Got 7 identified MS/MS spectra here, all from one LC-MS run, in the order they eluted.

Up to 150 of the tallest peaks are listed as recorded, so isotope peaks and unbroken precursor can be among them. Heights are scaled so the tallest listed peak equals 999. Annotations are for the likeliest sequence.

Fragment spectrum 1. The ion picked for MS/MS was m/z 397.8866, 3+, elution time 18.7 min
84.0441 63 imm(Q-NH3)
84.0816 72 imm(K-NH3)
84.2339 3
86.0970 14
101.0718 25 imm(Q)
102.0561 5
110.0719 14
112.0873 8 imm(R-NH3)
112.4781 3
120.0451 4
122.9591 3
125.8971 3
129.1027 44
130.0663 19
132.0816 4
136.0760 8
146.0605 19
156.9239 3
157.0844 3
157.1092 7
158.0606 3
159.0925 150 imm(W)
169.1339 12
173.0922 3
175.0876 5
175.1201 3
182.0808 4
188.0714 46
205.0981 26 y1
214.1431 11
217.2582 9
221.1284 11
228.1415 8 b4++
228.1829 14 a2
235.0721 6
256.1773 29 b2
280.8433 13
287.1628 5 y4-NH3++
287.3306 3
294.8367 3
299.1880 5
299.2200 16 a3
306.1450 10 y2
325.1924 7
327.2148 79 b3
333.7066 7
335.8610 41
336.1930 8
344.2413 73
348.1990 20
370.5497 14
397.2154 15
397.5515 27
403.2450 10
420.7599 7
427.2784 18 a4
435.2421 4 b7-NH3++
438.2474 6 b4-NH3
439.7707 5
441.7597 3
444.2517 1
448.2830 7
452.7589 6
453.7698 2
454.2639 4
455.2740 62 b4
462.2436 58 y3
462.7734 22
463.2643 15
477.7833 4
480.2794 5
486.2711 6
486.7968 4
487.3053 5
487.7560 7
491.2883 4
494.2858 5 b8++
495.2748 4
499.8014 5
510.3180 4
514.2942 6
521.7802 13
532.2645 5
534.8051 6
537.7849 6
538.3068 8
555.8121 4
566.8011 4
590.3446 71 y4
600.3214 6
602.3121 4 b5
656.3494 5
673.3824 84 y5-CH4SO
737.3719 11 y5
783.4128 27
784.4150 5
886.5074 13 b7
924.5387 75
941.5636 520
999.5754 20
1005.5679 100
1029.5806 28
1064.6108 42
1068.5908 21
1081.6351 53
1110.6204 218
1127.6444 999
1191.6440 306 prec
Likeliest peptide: RVAQM(ox)KRTW
Match confidence: high, 90%
Molecular formula: C51H86N18O13S
Source protein: Probable ATP-dependent RNA helicase DHX37 (DHX37, Q8IY37)
Taxon: Homo sapiens
Order not shown by the fragments: R1-V2

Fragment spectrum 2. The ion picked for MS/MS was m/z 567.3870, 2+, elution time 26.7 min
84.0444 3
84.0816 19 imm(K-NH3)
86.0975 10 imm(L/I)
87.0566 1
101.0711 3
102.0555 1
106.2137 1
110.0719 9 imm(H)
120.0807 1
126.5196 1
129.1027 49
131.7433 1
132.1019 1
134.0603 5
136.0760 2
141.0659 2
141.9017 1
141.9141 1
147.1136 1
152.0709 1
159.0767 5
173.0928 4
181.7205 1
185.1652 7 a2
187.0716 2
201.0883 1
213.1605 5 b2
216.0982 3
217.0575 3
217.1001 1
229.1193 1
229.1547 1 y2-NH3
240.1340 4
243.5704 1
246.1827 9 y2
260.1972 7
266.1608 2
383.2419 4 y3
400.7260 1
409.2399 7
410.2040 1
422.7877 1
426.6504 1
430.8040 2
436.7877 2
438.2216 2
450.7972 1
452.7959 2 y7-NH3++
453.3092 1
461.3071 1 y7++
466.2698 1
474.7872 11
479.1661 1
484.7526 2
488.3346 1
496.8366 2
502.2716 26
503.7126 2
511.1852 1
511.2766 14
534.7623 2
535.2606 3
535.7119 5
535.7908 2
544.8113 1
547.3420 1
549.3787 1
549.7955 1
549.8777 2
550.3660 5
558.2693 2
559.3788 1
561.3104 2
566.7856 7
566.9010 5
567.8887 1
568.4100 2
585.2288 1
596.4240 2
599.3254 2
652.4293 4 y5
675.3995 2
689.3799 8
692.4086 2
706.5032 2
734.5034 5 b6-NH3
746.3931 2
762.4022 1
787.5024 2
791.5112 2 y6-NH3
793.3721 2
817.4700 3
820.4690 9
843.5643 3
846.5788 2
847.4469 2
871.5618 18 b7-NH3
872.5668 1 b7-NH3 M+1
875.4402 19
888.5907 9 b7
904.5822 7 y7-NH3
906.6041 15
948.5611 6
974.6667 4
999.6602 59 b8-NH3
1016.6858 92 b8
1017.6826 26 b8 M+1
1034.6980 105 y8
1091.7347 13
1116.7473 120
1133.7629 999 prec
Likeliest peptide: VLIRRIHKV
Match confidence: high, 90%
Molecular formula: C52H96N18O10
Source protein: Sorting nexin-14 (SNX14, Q9Y5W7)
Taxon: Homo sapiens
Order not shown by the fragments: I3-R4, R5-I6
Apparently also in the isolation window: GEKQRFEKL/2 at m/z 567.82, with y1 132.1019, b2 187.0716, y2 260.1972, b5 599.3254, y5 692.4086, b6 746.3931, y6 820.4690, b7 875.4402, y7 948.5611

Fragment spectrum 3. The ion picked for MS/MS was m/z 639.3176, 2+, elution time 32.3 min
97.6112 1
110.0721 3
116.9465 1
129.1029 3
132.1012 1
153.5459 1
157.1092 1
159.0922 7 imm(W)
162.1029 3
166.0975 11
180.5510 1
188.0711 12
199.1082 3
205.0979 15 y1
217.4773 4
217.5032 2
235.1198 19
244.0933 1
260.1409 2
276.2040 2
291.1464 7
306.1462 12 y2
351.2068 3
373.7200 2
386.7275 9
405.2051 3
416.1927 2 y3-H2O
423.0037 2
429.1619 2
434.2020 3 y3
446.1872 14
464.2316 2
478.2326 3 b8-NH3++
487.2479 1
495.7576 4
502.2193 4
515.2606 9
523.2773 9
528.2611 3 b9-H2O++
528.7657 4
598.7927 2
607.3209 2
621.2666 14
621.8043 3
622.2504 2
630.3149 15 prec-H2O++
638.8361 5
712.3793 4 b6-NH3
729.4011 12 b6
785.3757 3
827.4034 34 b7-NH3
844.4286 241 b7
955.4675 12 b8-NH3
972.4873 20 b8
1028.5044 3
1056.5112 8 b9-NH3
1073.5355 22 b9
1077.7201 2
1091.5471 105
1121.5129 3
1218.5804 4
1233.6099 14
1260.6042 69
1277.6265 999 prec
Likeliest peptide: RLRSSEDQTW
Match confidence: high, 90%
Molecular formula: C53H84N18O19
Source protein: Zinc finger CCCH domain-containing protein 7B (ZC3H7B, Q9UGR2)
Taxon: Homo sapiens
Order not shown by the fragments: R1-E6

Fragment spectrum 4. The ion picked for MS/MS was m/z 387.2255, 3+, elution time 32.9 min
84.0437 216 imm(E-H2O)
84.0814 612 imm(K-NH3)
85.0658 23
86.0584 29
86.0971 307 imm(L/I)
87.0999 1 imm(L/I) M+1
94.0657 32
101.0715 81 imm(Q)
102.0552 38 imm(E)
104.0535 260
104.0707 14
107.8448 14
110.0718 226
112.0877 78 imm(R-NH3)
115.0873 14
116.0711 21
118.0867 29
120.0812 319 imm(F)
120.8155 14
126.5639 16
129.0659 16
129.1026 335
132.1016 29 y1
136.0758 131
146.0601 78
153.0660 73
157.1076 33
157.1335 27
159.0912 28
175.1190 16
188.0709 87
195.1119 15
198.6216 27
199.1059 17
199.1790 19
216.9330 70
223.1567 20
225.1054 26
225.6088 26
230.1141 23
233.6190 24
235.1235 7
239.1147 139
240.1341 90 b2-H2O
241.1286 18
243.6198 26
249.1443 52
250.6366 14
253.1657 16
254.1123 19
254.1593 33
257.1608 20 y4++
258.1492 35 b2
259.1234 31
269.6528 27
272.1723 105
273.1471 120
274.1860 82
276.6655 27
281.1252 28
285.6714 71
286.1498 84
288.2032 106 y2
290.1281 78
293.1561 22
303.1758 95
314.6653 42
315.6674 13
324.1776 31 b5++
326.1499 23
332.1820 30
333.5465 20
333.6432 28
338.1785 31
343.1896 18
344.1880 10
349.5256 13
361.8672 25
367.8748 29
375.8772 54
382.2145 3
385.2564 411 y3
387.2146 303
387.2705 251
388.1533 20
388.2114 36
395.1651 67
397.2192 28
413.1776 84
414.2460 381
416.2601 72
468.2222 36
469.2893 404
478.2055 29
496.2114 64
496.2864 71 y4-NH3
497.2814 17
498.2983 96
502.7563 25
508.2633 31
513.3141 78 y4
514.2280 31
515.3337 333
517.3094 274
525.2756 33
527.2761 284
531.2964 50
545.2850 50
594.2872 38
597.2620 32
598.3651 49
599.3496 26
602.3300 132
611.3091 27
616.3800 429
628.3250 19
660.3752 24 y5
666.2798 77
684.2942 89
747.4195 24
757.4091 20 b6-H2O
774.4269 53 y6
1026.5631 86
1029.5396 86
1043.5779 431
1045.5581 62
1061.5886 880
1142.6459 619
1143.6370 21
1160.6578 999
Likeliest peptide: KEKNFQPRI
Match confidence: high, 90%
Molecular formula: C52H86N16O14
Source protein: LINE-1 retrotransposable element ORF1 protein (L1RE1, Q9UN81)
Taxon: Homo sapiens
Order not shown by the fragments: K1-E2

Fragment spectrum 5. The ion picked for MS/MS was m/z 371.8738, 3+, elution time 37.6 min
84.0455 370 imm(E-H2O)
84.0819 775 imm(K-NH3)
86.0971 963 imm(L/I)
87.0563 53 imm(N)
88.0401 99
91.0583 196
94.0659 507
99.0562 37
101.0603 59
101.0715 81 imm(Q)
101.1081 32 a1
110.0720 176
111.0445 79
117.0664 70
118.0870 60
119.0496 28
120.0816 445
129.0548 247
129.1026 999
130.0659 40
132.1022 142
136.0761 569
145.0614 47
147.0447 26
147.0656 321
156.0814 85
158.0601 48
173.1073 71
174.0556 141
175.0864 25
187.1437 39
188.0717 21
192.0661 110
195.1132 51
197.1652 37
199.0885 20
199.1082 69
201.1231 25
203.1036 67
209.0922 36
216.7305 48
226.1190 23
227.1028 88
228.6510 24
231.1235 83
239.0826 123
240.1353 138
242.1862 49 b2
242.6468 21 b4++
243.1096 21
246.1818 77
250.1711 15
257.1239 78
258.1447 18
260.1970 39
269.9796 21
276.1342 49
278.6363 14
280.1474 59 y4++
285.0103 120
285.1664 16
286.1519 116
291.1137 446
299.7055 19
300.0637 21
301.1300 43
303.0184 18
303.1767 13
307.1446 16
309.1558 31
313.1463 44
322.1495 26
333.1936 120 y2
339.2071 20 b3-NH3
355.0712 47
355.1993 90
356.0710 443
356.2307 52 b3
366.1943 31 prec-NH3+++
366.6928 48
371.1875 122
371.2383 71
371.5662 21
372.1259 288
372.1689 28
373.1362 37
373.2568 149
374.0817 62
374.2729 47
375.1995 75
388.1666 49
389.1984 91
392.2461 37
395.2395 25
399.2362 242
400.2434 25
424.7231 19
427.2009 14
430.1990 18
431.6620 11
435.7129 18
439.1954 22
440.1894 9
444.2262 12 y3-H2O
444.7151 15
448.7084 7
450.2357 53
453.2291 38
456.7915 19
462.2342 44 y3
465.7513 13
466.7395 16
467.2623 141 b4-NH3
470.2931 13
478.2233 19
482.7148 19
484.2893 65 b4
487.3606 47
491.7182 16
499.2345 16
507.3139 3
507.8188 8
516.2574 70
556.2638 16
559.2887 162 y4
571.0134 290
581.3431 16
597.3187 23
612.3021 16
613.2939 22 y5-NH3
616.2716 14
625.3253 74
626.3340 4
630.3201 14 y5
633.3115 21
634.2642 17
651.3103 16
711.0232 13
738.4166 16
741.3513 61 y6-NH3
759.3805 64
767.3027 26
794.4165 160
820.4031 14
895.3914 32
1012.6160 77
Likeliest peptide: KLNQAPEKW
Match confidence: very high, 99%
Molecular formula: C51H80N14O14
Source protein: Myotubularin-related protein 13 (SBF2, Q86WG5)
Taxon: Homo sapiens
Order not shown by the fragments: K1-L2, K8-W9

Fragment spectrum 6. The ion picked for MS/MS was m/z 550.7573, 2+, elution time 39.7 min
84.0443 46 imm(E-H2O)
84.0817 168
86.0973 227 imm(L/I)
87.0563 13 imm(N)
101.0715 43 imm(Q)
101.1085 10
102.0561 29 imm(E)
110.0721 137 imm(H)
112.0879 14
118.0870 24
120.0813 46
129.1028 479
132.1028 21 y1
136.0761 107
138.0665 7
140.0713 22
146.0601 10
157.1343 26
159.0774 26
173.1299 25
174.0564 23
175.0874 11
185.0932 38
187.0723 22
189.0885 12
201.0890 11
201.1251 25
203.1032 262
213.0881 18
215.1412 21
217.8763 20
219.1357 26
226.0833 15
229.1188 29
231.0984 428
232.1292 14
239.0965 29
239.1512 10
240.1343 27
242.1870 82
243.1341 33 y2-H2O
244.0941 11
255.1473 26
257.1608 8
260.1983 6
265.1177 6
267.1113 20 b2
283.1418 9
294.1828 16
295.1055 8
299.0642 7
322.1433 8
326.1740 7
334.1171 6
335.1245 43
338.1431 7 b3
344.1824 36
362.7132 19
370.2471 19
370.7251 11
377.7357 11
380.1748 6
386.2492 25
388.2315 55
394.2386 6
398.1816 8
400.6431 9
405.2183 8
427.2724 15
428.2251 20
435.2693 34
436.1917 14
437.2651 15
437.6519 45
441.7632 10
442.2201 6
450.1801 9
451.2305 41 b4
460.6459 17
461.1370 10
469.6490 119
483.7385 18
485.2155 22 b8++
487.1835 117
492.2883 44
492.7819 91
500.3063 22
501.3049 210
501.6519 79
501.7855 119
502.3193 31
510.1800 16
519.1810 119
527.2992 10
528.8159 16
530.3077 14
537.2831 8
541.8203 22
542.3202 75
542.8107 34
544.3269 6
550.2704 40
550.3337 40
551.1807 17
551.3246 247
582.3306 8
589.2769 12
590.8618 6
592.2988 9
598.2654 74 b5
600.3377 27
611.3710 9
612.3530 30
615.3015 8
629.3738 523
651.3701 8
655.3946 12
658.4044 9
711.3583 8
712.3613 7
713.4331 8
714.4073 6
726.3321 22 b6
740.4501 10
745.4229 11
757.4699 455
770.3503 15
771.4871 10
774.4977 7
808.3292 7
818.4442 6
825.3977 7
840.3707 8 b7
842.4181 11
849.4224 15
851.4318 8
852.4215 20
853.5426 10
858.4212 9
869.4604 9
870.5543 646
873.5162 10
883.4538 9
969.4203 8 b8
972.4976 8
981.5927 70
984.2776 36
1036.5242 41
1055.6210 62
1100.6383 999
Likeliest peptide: HEALM(ox)QNEI
Match confidence: high, 90%
Molecular formula: C45H73N13O17S
Source protein: Sacsin (SACS, Q9NZJ4)
Taxon: Homo sapiens
Order not shown by the fragments: H1-E2
Apparently also in the isolation window: TELKQLRNV/2 at m/z 550.83, with y1 118.0870, b2 231.0984, y2 232.1292, b3 344.1824, y3 388.2315, b5 600.3377, y5 629.3738, y6 757.4699, y7 870.5543

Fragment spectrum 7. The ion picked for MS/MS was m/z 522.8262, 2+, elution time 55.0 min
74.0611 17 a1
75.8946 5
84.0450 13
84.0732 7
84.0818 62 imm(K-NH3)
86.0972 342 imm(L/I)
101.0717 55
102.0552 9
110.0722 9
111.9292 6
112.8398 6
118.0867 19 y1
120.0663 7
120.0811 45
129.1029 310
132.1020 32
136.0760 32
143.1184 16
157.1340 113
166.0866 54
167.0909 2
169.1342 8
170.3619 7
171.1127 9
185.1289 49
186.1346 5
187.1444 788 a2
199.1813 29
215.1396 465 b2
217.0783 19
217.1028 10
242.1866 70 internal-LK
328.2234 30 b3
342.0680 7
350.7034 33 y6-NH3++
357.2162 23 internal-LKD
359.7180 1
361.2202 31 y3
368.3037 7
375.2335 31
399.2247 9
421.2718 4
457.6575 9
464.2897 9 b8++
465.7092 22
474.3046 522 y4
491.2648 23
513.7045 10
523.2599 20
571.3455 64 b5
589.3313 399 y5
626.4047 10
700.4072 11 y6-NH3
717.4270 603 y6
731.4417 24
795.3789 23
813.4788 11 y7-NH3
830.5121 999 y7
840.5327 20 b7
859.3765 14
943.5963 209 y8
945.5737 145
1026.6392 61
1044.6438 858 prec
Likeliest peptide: TLLKDIRSV
Match confidence: very high, 99%
Molecular formula: C46H85N13O14
Source protein: Protein-L-histidine N-pros-methyltransferase (METTL9, Q9H1A3)
Taxon: Homo sapiens
Order not shown by the fragments: none

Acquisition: Sample origin: Homo sapiens. Recorded for this sample: extract: MHC class I immunoprecipitated peptides. The peptides went into the measurement without being digested by a protease. Which instrument? orbitrap.